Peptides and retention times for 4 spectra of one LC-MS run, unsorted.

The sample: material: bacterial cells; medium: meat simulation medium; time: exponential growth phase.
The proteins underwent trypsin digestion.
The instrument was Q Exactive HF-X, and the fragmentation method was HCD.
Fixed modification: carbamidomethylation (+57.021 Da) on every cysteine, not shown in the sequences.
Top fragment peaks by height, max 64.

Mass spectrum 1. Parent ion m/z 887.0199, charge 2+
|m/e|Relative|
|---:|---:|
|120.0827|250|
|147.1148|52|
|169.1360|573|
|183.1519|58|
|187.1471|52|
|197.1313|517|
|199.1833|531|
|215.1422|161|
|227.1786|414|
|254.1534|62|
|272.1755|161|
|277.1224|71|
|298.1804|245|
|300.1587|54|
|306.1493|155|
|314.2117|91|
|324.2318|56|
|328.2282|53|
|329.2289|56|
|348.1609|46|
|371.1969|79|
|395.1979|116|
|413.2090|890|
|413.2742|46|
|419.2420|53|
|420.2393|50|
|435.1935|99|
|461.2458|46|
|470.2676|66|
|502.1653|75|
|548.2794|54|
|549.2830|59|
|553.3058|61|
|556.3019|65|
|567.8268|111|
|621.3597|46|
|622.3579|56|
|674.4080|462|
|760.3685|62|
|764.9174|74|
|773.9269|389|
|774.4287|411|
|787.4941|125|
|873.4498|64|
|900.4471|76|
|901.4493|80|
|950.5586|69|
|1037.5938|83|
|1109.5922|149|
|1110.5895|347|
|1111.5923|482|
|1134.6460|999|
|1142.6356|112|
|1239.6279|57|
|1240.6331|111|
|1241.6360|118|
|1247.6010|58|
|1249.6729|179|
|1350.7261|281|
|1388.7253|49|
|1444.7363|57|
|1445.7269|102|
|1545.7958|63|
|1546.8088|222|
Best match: IIPVTDPSYIPAFIAR
Match probability: 99%
Competing matches: none close
Fragment ions: 120.08 imm F, 199.18 a2, 227.18 b2, 298.18 PVT internal, 324.23 b3, 348.16 PSY internal, 413.21 PVTD internal, 461.25 PSYI internal, 567.83 y10(2+), 674.41 y6, 764.92 y14-H2O(2+), 773.93 y14(2+), 774.43 y14(2+) 13C, 787.49 y7, 950.56 y8, 1037.59 y9, 1134.65 y10, 1249.67 y11, 1350.73 y12
RT: 60.5 min

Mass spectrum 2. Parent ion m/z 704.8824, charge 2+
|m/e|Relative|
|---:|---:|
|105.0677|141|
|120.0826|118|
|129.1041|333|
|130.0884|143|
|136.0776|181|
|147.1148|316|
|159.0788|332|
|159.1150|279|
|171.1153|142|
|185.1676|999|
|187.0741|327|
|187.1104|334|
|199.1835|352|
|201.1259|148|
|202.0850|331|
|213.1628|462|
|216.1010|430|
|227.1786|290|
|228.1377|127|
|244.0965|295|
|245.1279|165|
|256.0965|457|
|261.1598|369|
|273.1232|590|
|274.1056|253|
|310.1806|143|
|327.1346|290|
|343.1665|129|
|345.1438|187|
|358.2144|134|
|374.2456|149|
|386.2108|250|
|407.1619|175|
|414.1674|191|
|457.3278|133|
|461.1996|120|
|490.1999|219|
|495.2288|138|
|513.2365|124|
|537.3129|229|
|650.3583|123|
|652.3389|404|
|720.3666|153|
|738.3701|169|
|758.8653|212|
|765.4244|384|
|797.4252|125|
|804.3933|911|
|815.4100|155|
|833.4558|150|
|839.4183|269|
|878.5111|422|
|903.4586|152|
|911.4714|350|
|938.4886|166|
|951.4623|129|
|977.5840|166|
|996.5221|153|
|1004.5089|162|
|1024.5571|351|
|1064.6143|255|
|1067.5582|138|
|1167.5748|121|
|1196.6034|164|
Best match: DASASVILN[Deamidated]NLYK
Match probability: 95%
Competing matches: none close
Fragment ions: 129.10 y1-H2O, 130.09 y1-NH3, 136.08 imm Y, 147.11 y1, 159.08 a2, 187.07 b2, 256.10 b3-H2O, 274.11 b3, 310.18 y2, 327.13 b4-H2O, 343.17 LN[Deamidated]N internal, 345.14 b4, 414.17 b5-H2O, 513.24 b6-H2O, 537.31 y4, 652.34 y5, 765.42 y6, 878.51 y7, 977.58 y8, 1064.61 y9
RT: 49.4 min

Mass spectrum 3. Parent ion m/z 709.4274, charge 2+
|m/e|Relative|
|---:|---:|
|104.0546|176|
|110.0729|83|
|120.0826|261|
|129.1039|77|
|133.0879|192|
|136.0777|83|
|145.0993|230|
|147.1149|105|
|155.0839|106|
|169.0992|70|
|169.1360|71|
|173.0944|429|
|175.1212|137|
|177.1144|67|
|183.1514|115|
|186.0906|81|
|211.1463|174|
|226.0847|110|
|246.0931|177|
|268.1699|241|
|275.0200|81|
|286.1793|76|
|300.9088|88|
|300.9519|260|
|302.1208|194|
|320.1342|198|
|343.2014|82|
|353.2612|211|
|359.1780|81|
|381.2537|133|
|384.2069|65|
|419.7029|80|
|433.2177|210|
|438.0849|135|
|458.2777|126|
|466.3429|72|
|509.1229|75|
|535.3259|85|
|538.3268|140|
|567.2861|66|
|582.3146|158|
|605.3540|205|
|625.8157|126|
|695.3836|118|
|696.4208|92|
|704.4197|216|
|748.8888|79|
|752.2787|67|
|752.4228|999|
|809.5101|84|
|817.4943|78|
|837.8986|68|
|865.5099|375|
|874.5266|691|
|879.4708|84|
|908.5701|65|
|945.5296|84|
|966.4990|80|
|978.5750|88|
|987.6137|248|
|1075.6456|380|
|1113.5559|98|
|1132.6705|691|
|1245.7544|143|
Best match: TAIGPLIGIYLMR
Match probability: 99%
Competing matches: none close
Fragment ions: 104.05 imm M, 136.08 imm Y, 145.10 a2, 155.08 b2-H2O, 173.09 b2, 175.12 y1, 183.15 PL-CO internal, 211.15 PL internal, 268.17 b3-H2O, 286.18 b3, 343.20 b4, 381.25 IGPL internal, 535.33 b6-H2O, 538.33 y9(2+), 582.31 y4, 752.42 y6, 865.51 y7, 1075.65 y9, 1132.67 y10, 1245.75 y11
RT: 64.6 min

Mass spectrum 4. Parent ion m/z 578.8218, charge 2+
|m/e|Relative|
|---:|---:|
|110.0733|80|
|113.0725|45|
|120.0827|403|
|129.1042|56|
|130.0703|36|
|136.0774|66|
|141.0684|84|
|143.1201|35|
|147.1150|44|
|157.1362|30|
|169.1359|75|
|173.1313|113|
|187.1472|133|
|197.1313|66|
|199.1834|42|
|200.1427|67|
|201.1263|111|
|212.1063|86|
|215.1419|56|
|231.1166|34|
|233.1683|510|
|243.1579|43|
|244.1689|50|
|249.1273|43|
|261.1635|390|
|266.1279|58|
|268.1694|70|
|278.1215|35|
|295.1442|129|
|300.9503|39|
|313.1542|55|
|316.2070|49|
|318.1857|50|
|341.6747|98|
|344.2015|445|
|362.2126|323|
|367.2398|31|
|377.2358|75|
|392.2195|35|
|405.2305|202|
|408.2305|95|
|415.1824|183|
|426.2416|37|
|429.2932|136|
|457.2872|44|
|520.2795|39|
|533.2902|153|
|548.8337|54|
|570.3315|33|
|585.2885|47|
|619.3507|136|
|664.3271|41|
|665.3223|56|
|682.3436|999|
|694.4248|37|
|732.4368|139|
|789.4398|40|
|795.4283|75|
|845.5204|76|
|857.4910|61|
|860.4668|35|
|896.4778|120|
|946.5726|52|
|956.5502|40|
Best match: LFTIPGLHQM
Match probability: 99%
Competing matches: none close
Fragment ions: 110.07 imm H, 120.08 imm F, 187.15 TI-CO internal, 197.13 TI-H2O internal, 215.14 TI internal, 231.12 FT-H2O internal, 233.17 a2, 249.13 FT internal, 261.16 b2, 266.13 HQ internal, 268.17 IPG internal, 278.12 y2, 341.67 y6(2+), 344.20 b3-H2O, 362.21 b3, 405.23 PGLH internal, 415.18 y3, 457.29 b4-H2O, 533.29 PGLHQ internal, 585.29 y5, 665.32 y6-NH3, 682.34 y6, 795.43 y7, 896.48 y8
RT: 58.0 min